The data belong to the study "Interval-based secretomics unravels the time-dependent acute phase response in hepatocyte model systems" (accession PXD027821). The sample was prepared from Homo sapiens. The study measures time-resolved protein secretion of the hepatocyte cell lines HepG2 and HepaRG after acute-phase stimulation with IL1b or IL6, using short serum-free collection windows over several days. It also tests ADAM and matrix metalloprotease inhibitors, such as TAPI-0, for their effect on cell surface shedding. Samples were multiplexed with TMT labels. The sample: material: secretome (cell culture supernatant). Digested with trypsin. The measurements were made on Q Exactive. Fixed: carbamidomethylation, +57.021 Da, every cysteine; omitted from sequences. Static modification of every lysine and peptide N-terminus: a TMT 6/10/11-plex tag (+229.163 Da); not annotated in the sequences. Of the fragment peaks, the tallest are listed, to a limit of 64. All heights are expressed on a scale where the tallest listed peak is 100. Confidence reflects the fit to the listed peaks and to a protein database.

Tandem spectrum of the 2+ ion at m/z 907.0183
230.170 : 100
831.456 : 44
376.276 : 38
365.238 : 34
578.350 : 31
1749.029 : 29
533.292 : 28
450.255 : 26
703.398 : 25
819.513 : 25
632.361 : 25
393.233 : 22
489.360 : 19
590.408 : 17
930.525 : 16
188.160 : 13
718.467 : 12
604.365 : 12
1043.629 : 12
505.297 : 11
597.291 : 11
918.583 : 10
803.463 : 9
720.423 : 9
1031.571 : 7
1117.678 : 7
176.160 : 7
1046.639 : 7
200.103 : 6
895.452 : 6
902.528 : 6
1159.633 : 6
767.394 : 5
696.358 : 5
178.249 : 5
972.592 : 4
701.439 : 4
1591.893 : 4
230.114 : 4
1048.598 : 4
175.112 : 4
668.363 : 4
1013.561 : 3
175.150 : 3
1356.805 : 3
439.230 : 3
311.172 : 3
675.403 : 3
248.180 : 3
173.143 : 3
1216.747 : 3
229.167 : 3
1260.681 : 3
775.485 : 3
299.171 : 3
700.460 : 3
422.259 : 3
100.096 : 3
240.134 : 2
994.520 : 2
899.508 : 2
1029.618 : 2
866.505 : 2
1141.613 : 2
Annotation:
| m/z | ion |
|---|---|
| 376.28 | y1 |
| 489.36 | y2 |
| 590.41 | y3 |
| 718.47 | y4 |
| 819.51 | y5 |
| 918.58 | y6 |
| 1046.64 | y7 |
| 1117.68 | y8 |
| 1216.75 | y9 |
| 393.23 | b1 |
| 450.26 | b2 |
| 597.29 | b3 |
| 696.36 | b4 |
| 767.39 | b5 |
| 895.45 | b6 |
| 994.52 | b7 |
| 700.46 | y4-H2O |
| 701.44 | y4-NH3 |
| 1029.62 | y7-NH3 |
| 1356.81 | y11-CH4SO |
| 533.29 | b3-CH4SO |
| 632.36 | b4-CH4SO |
| 703.40 | b5-CH4SO |
| 831.46 | b6-CH4SO |
| 930.53 | b7-CH4SO |
| 1031.57 | b8-CH4SO |
| 1159.63 | b9-CH4SO |
| 1260.68 | b10-CH4SO |
| 365.24 | a1 |
| 422.26 | a2 |
| 668.36 | a4 |
| 299.17 | int(VAQ) |
| 230.17 | tag ion |
Candidates:
- YGM[Oxidation]VAQVTQTLK | 0.99
Chemical formula: C75[13C]8H139N17[15N]2O23S
Monoisotopic mass: 1812.0221 Da
Explained intensity: 72%
Cleavages seen: 11 of 11
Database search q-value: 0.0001
Order not fixed by the main ion series: none